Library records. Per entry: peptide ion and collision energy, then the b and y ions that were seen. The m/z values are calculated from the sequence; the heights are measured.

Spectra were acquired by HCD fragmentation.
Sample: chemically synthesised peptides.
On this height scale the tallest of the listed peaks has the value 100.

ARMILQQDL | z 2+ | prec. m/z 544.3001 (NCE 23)
132.102	36	y1
228.146	7	b2
247.129	49	y2
293.181	9	b5++
357.210	17	b6++
375.187	27	y3
421.239	16	b7++
472.270	64	b4
478.753	62	b8++
503.246	17	y4
585.354	98	b5
616.330	15	y5
713.413	100	b6
841.471	71	b7
956.498	51	b8

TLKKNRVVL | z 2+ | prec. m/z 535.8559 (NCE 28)
132.102	8	y1
215.139	15	b2
231.170	8	y2
371.240	8	b6++
420.774	17	b7++
428.790	96	y7++
470.309	100	b8++
485.332	17	y8++
600.383	29	y5
728.478	75	y6
856.573	63	y7

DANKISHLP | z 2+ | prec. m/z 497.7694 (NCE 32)
116.071	83	y1
187.071	15	b2
229.155	23	y2
301.114	3	b3
347.716	2	y6++
383.696	100	b7++
404.737	6	y7++
429.209	5	b4
440.238	26	b8++
453.246	6	y4
542.293	9	b5
566.330	7	y5
629.325	16	b6
694.425	7	y6
766.384	70	b7
808.468	2	y7
879.468	23	b8

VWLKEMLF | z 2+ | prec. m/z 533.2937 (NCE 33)
166.086	100	y1
279.170	22	y2
286.155	89	b2
399.239	10	b3
410.211	6	y3
483.760	6	y7++
527.334	5	b4
656.377	18	b5
667.348	39	y5
780.432	97	y6
787.417	58	b6
900.501	29	b7
966.512	23	y7

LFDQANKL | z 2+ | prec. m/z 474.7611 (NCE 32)
132.102	18	y1
260.197	41	y2
261.160	30	b2
374.240	30	y3
376.187	9	b3
445.277	27	y4
573.336	24	y5
575.282	8	b5
688.362	100	y6
817.420	6	b7
835.431	53	y7

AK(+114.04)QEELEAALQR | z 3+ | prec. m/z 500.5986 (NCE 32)
175.119	14	y1
208.634	3	y3++
244.153	2	y4++
279.672	2	y5++
286.145	10	b4++
303.178	23	y2
314.182	8	b2
350.667	5	b5++
407.209	2	b6++
416.262	41	y3
442.241	8	b3
471.730	2	b7++
487.299	59	y4
507.249	1	b8++
558.336	100	y5
571.283	12	b4
687.378	62	y6
700.326	39	b5
800.462	12	y7
813.410	16	b6
929.505	2	y8
942.453	5	b7
1013.490	1	b8
1084.527	1	b9

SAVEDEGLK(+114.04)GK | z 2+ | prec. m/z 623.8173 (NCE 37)
147.113	5	y1
159.076	85	b2
204.134	34	y2
258.145	36	b3
387.187	11	b4
446.272	100	y3
502.214	4	b5
559.356	22	y4
616.378	70	y5
745.420	50	y6
860.447	96	y7
989.490	91	y8
1088.558	24	y9

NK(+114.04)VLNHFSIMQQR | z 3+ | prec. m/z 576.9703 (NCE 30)
175.119	37	y1
303.178	7	y2
357.188	27	b2
410.725	14	b6++
431.236	14	y3
456.257	15	b3
484.259	9	b7++
523.764	27	y8++
562.277	38	y4
580.785	23	y9++
637.327	30	y10++
675.361	22	y5
686.861	93	y11++
762.393	100	y6
807.930	24	y12++
909.461	40	y7